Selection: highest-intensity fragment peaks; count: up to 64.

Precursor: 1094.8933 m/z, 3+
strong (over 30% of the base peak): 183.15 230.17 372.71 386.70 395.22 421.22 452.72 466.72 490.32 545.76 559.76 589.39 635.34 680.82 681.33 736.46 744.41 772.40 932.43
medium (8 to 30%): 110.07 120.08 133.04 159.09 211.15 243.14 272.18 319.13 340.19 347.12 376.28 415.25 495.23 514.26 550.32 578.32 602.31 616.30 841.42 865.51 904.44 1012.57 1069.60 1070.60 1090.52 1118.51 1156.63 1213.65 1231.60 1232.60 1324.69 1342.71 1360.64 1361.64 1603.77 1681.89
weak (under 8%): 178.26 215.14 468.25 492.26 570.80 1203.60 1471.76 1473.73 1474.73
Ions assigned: 376.28 = y1 +K(+229.16) | 490.32 = y2 +N | 589.39 = y3 +V | 736.46 = y4 +F | 865.51 = y5 +E | 1012.57 = y6 +F | 1069.60 = y7 +G | 1156.63 = y8 +S | 1213.65 = y9 +G | 415.25 = b2 +(+229.16)-GQ | 578.32 = b3 +Y | 635.34 = b4 +G | 772.40 = b5 +H | 386.70 = b5^2+ | 932.43 = b6 +C(+57.02) | 466.72 = b6^2+ | 1118.51 = b7 +W | 559.76 = b7^2+ | 1231.60 = b8 +I | 616.30 = b8^2+ | 1360.64 = b9 +E | 680.82 = b9^2+ | 1473.73 = b10 +I | 1324.69 = y10-NH3 | 550.32 = a3 | 744.41 = a5 | 904.44 = a6 | 1090.52 = a7 | 1203.60 = a8 | 183.15 = int(PL-CO) | 211.15 = int(PL) | 215.14 = int(IE-CO) | 243.14 = int(IE) | 319.13 = int(C(+57.02)W-CO) | 340.19 = int(IEP) | 347.12 = int(C(+57.02)W) | 468.25 = int(PLEQ) | 110.07 = immonium H | 120.08 = immonium F | 133.04 = immonium C(cam) | 159.09 = immonium W | 230.17 = tag ion | 681.33 = b9^2+ iso1 | 1070.60 = y7 iso1 | 1232.60 = b8 iso1 | 1361.64 = b9 iso1 | 1474.73 = b10 iso1
Likeliest peptide: (+229.16)-GQYGHC(+57.02)WIEIEPLEQGSGFEFVNK(+229.16) (prob. 0.99)
Modifications: a TMT 6/10/11-plex tag on the N-terminus, carbamidomethylation on C6 and a TMT 6/10/11-plex tag on K24 | Chemical formula: C144[13C]8H222N34[15N]2O43S | Error: +10.9 ppm | Intensity explained: 79% | Bond coverage: 18 of 23 | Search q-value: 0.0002 | Precursor neutral mass: 3281.658 Da | Order not shown by the fragments: G1-Q2, E11-Q15

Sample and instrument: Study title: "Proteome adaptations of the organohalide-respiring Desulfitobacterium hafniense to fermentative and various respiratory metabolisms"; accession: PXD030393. Organism: Desulfitobacterium hafniense DCB-2. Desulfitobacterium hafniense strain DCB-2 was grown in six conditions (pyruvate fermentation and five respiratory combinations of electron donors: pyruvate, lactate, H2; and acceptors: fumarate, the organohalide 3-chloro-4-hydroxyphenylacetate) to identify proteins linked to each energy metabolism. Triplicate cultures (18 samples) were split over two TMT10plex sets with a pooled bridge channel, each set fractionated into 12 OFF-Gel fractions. The sample: strain: DCB-2; material: cells; extract: OFF-Gel peptide fraction; fraction: 02. Digested with trypsin. The spectra come from Orbitrap Fusion Lumos, and fragmentation was by HCD.